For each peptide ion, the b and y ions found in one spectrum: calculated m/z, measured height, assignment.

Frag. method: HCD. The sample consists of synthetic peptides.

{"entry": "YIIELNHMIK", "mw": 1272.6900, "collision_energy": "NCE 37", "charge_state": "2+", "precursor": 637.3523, "ions": [[147.113, 480, "y1"], [260.197, 190, "y2"], [277.155, 1000, "b2"], [378.215, 40, "y6²⁺"], [390.239, 50, "b3"], [391.237, 260, "y3"], [499.279, 60, "y8²⁺"], [519.281, 40, "b4"], [528.296, 440, "y4"], [642.339, 360, "y5"], [755.423, 470, "y6"], [883.467, 50, "b7"], [884.466, 820, "y7"], [997.550, 970, "y8"], [1110.634, 60, "y9"]]}

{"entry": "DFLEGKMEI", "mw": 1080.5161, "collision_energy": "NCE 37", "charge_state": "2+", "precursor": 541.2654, "ions": [[132.102, 607, "y1"], [263.103, 1000, "b2"], [376.187, 107, "b3"], [392.185, 107, "y3"], [520.280, 143, "y4"], [577.301, 500, "y5"], [706.344, 322, "y6"], [819.428, 214, "y7"]]}

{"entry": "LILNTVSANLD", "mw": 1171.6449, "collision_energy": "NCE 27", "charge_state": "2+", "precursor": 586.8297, "ions": [[134.045, 330, "y1"], [227.175, 750, "b2"], [247.129, 1000, "y2"], [340.259, 130, "b3"], [361.172, 130, "y3"], [454.302, 170, "b4"], [519.241, 200, "y5"], [555.350, 260, "b5"], [654.419, 420, "b6"], [741.451, 210, "b7"], [812.488, 230, "b8"], [926.531, 920, "b9"]]}

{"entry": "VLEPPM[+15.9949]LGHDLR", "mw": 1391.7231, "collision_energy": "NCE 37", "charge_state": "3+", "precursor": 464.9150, "ions": [[175.119, 160, "y1"], [213.160, 250, "b2"], [270.648, 30, "y4²⁺"], [288.203, 1000, "y2"], [299.159, 40, "y5²⁺"], [355.701, 40, "y6²⁺"], [403.230, 80, "y3"], [429.219, 30, "y7²⁺"], [477.745, 210, "y8²⁺"], [526.271, 120, "y9²⁺"], [540.289, 80, "y4"], [597.310, 300, "y5"], [710.394, 270, "y6"], [857.430, 50, "y7"], [954.483, 80, "y8"]]}

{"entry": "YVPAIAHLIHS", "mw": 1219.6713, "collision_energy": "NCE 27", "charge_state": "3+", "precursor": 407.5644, "ions": [[106.050, 20, "y1"], [235.142, 1000, "y4²⁺"], [243.109, 190, "y2"], [263.139, 160, "b2"], [303.672, 30, "y5²⁺"], [339.190, 40, "y6²⁺"], [356.193, 60, "y3"], [395.732, 100, "y7²⁺"], [431.251, 160, "y8²⁺"], [469.277, 70, "y4"], [479.777, 790, "y9²⁺"], [529.311, 10, "y10²⁺"], [606.336, 110, "y5"], [677.373, 170, "y6"], [790.457, 130, "y7"], [861.494, 90, "y8"]]}

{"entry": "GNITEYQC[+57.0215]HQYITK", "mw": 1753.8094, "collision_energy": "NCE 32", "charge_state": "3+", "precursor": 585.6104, "ions": [[147.113, 540, "y1"], [172.072, 1000, "b2"], [248.160, 610, "y2"], [285.156, 110, "b3"], [361.245, 200, "y3"], [386.203, 60, "b4"], [475.232, 70, "y7²⁺"], [524.308, 180, "y4"], [539.261, 100, "y8²⁺"], [620.793, 510, "y9²⁺"], [652.366, 150, "y5"], [685.314, 420, "y10²⁺"], [735.838, 770, "y11²⁺"], [789.425, 290, "y6"], [792.380, 120, "y12²⁺"], [949.456, 240, "y7"], [1077.515, 90, "y8"], [1240.578, 90, "y9"]]}

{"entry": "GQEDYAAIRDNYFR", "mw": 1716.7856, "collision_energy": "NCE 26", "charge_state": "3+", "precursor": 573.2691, "ions": [[175.119, 20, "y1"], [186.087, 250, "b2"], [315.130, 30, "b3"], [435.714, 30, "y6²⁺"], [492.257, 50, "y7²⁺"], [527.775, 150, "y8²⁺"], [563.294, 280, "y9²⁺"], [599.294, 30, "y4"], [644.825, 290, "y10²⁺"], [702.339, 400, "y11²⁺"], [766.860, 1000, "y12²⁺"]]}

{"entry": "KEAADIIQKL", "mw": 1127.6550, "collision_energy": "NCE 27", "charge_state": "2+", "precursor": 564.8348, "ions": [[132.102, 27, "y1"], [258.145, 80, "b2"], [260.197, 627, "y2"], [329.182, 80, "b3"], [388.255, 200, "y3"], [400.219, 80, "b4"], [499.287, 93, "b9²⁺"], [501.340, 133, "y4"], [515.246, 213, "b5"], [614.424, 187, "y5"], [628.330, 440, "b6"], [729.451, 107, "y6"], [741.414, 786, "b7"], [800.488, 120, "y7"], [869.473, 1000, "b8"], [871.525, 533, "y8"], [997.568, 67, "b9"], [1000.567, 533, "y9"]]}

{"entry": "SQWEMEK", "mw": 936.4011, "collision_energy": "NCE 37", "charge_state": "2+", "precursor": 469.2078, "ions": [[147.113, 630, "y1"], [216.098, 850, "b2"], [276.155, 550, "y2"], [402.177, 30, "b3"], [407.196, 1000, "y3"], [536.238, 460, "y4"], [722.318, 660, "y5"]]}